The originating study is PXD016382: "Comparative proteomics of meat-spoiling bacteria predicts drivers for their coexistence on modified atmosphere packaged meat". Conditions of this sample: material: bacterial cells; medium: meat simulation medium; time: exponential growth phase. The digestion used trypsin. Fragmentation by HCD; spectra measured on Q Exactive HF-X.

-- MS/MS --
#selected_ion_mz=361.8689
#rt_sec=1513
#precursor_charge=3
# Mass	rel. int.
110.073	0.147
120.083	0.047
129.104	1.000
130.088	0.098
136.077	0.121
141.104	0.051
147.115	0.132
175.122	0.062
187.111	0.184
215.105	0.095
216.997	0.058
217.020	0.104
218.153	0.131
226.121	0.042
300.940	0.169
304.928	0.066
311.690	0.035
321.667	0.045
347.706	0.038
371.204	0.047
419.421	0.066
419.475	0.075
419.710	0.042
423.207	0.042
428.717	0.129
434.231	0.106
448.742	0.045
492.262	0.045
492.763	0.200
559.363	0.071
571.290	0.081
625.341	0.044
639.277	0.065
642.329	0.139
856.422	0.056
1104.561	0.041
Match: VKDVAHSEAK
Chance of being right: 99%
Modifications: none
Mass error: +11.8 ppm
Matched intensity: 61%
Bond coverage: 8 of 9
Neutral mass: 1082.585 Da
Specificity: one end was not made by the enzyme
What each peak is:
110.073,imm. H
129.104,y1-H2O
130.088,y1-NH3
147.115,y1
218.153,y2
321.667,y6++
371.204,y7++
419.710,y8-H2O++
423.207,internal DVAH
428.717,y8++
434.231,y4
492.763,y9++
571.290,y5
642.329,y6
856.422,y8